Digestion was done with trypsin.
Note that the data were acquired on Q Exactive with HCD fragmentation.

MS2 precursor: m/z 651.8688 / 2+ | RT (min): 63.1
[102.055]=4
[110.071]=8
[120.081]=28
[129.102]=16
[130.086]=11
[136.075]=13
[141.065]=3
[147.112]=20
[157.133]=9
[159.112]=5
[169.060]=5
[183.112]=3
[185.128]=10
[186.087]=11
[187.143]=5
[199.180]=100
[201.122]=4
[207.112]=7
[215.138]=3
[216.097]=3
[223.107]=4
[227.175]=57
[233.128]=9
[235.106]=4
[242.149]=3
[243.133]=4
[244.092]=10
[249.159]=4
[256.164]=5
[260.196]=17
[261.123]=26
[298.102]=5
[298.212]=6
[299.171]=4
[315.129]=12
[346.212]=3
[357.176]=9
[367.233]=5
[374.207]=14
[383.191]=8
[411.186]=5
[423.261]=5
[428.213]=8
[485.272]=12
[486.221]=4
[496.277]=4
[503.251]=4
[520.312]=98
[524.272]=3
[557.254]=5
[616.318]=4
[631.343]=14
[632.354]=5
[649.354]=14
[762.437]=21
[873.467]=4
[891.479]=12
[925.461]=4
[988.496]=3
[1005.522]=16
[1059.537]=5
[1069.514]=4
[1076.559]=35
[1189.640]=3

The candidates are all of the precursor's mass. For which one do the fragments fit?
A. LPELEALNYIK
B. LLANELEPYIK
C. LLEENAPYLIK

Best fit: B

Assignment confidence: 99%
Assignments:
imm. E	102.055
y1-H2O	129.102
y1-NH3	130.086
imm. Y	136.075
y1	147.112
internal LA-CO	157.133
internal LA	185.128
internal AN	186.087
a2	199.180
internal EL-CO	215.138
internal NE-CO	216.097
b2	227.175
internal PY-CO	233.128
internal EL	243.133
internal NE	244.092
y2	260.196
internal PY	261.123
b3	298.212
internal LAN	299.171
internal ANE	315.129
internal NEL	357.176
internal PYI	374.207
y3	423.261
internal LANE	428.213
internal NELE	486.221
internal LEPY	503.251
y4	520.312
b5-NH3	524.272
y5-H2O	631.343
y5	649.354
y6	762.437
y7-H2O	873.467
y7	891.479
y8-NH3	988.496
y8	1005.522
y9-NH3	1059.537
y9	1076.559
y10	1189.640